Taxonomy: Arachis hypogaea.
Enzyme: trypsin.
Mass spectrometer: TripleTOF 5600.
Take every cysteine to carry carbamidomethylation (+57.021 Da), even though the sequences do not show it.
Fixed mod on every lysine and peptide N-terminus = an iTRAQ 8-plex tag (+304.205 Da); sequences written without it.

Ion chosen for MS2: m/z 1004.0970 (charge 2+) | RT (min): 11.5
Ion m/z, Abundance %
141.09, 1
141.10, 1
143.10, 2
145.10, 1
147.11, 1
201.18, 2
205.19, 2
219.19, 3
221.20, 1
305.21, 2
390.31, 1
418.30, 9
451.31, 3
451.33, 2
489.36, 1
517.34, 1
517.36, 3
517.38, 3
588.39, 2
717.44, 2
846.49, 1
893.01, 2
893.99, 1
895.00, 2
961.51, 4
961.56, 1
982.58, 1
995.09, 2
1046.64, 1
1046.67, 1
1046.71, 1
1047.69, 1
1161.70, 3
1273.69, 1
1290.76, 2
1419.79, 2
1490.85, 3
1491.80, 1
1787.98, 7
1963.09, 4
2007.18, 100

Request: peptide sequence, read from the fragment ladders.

Neutral precursor mass: 2006.179 Da, from m/z 1004.0970 at charge 2+.

From a start of water plus a proton (19.018), the y ions read from the C-terminal end:
y1 451.31: +432.29 = K(+304.21)
y3 1046.67: +595.36 = tentatively K(+304.21) + Y, order unknown
y4 1161.70: +115.03 = D
y5 1290.76: +129.06 = E
y6 1419.79: +129.03 = E
From the final y ion to the full peptide (MH+): 587.40 = an unresolved gap

b series from the N-terminal end, starting value H+ (1.007):
b1 418.30: +417.29 = L/I with the terminal +304.21
b2 517.36: +99.06 = V
b4 717.44: +200.08 = tentatively A + E, order unknown
b5 846.49: +129.05 = E
b6 961.51: +115.02 = D
What remains between the final b ion and the whole peptide (MH+, less water)? 1027.67 = an unresolved gap

Across the two ladders, b 517.36 to the complement of y 1419.79: 71.04 = A

Result: LVAEED[595.36]K, incomplete where a mass is shown. Mass does not tell L from I, so L stands for either.

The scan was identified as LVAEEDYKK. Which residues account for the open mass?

595.36: YK(+304.21), 595.364 by calculation
The whole peptide comes to 2006.182 Da, against 2006.179 measured.

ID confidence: high, 99%
Assignments: 2007.18 -> prec | 418.30 -> b1 | 961.51 -> b6 | 1490.85 -> y7 | 517.36 -> b2 | 1161.70 -> y4 | 451.31 -> y1 | 717.44 -> b4 | 995.09 -> prec-H2O++ | 1419.79 -> y6 | 1290.76 -> y5 | 846.49 -> b5 | 390.31 -> a1 | 1046.67 -> y3